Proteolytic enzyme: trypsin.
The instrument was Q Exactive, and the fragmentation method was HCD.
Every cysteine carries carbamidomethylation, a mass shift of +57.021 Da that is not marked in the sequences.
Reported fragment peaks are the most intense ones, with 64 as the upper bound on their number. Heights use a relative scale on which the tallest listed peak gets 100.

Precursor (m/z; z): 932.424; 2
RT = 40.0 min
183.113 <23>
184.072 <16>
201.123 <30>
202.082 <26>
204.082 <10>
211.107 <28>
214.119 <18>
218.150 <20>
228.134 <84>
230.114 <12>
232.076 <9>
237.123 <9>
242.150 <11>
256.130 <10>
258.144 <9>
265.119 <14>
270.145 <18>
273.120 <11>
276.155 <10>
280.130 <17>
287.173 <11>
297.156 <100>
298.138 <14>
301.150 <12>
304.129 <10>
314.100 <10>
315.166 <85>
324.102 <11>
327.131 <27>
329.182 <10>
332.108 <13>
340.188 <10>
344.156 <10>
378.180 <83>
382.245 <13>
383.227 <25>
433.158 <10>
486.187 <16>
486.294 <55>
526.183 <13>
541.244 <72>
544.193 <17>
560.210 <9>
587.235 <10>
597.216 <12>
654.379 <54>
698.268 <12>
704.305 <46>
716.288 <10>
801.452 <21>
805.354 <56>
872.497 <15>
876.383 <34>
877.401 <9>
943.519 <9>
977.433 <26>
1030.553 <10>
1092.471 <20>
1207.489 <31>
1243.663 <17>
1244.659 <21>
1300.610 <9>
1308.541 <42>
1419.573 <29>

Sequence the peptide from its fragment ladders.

Precursor m/z 932.424 at 2+ works out to 1862.833 Da neutral mass.

y series, read from the C-terminus, beginning at water plus a proton (19.018):
y2 218.150: +199.132 = a gap that fits A + K (order open)
y3 378.180: +160.030 = C(+57.02)
y4 541.244: +163.064 = Y
y5 704.305: +163.061 = Y
y6 805.354: +101.049 = T
y7 876.383: +71.029 = A
y8 977.433: +101.050 = T
y9 1092.471: +115.038 = D
y10 1207.489: +115.018 = D
y11 1308.541: +101.052 = T
Gap from the last y ion to MH+: 555.30 = a stretch that the mass alone does not identify

b ladder as read from the N-terminus, with a proton (1.007) as the base:
b2 228.134: +227.127 = a gap that fits A + R, or L/I + N, or Q + V (order open)
b3 315.166: +87.032 = S

Given the precursor mass, the b ion at 315.166 and the y ion at 1308.541 break bonds that are 241.14 apart: a gap that fits L/I + Q (order open)

These steps get as far as <gap 227.127>S<gap 241.14>TDDTATYYC<gap 199.132>, leaving the gaps open.

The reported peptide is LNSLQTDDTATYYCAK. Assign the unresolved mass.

The gap of 227.127 is LN, calculated 227.127.
The gap of 241.14 is LQ, calculated 241.143.
The gap of 199.132 is AK, calculated 199.132.
The peptide's calculated mass is 1862.836 Da.

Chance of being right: 99%
Fragment matches: 184.072 (int(NS-H2O)) | 201.123 (y2-NH3) | 202.082 (int(NS)) | 204.082 (int(CA-CO)) | 211.107 (b2-NH3) | 218.150 (y2) | 228.134 (b2) | 230.114 (int(QT)) | 232.076 (int(CA)) | 237.123 (int(TY-CO)) | 242.150 (int(LQ)) | 265.119 (int(TY)) | 287.173 (a3) | 297.156 (b3-H2O) | 298.138 (b3-NH3) | 314.100 (int(TDD-H2O)) | 315.166 (b3) | 324.102 (int(YC)) | 327.131 (int(YY)) | 329.182 (int(SLQ)) | 332.108 (int(TDD)) | 378.180 (y3) | 433.158 (int(TDDT)) | 541.244 (y4) | 704.305 (y5) | 805.354 (y6) | 876.383 (y7) | 977.433 (y8) | 1092.471 (y9) | 1207.489 (y10) | 1308.541 (y11) | 1419.573 (y12-NH3)